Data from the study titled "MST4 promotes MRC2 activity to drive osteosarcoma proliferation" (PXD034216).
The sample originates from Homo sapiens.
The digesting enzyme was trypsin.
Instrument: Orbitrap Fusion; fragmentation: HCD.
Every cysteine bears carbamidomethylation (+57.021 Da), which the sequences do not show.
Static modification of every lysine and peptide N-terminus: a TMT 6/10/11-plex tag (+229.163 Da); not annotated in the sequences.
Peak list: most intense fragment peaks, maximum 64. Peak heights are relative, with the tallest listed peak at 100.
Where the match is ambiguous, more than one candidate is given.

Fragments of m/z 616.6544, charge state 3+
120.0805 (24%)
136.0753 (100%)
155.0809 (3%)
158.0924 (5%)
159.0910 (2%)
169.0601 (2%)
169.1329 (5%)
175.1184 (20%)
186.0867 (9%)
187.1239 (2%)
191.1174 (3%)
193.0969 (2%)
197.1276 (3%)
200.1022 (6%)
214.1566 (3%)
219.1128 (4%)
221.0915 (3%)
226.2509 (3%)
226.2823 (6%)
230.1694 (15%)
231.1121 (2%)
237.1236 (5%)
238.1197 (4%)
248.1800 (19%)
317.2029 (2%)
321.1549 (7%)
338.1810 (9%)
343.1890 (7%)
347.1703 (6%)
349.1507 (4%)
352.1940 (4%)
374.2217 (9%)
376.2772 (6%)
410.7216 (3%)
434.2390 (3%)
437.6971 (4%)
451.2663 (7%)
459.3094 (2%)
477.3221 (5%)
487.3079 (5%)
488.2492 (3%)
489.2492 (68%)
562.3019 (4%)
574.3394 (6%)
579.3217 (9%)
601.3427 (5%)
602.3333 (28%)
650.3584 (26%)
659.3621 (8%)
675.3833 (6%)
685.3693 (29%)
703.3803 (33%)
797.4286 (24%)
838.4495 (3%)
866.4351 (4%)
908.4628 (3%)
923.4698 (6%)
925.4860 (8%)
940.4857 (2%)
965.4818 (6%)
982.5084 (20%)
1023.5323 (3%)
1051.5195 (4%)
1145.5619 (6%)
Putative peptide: SGDITYGQFAQLYR
Est. probability: 0.99
Modified residues: only the fixed ones
Elemental formula: C81[13C]4H127N20[15N]O25
Monoisotopic mass: 1846.9417 Da
Precursor error: -0.2 ppm
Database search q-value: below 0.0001
Protein: 1-phosphatidylinositol 4,5-bisphosphate phosphodiesterase gamma-1 (PLCG1, P19174)
Protein's organism: Homo sapiens
Precursor neutral mass: 1846.941 Da
Fragment assignments: 136.0753 (Imm-Y), 489.2492 (b(3)), 703.3803 (b(5)), 685.3693 (b(5)-H2O), 602.3333 (b(4)), 650.3584 (y(5)), 120.0805 (Imm-F), 797.4286 (y(6)), 982.5084 (y(8)), 175.1184 (y(1)), 230.1694 (cleaved tag), 579.3217 (y(4)), 374.2217 (b(2)), 186.0867 (internal GQ), 338.1810 (y(2)), 925.4860 (y(7)), 451.2663 (y(3)), 321.1549 (y(2)-NH3), 675.3833 (a(5)), 347.1703 (internal QFA), 200.1022 (internal AQ), 923.4698 (b(7)), 965.4818 (y(8)-NH3), 1145.5619 (y(9)), 574.3394 (a(4)), 158.0924 (y(1)-NH3), 1051.5195 (b(8)), 562.3019 (y(4)-NH3), 349.1507 (internal YGQ), 219.1128 (internal FA), 866.4351 (b(6)), 908.4628 (y(7)-NH3), 1023.5323 (a(8)), 191.1174 (internal FA-CO), 221.0915 (internal YG), 838.4495 (a(6)), 434.2390 (y(3)-NH3), 317.2029 (b(1)), 193.0969 (internal YG-CO)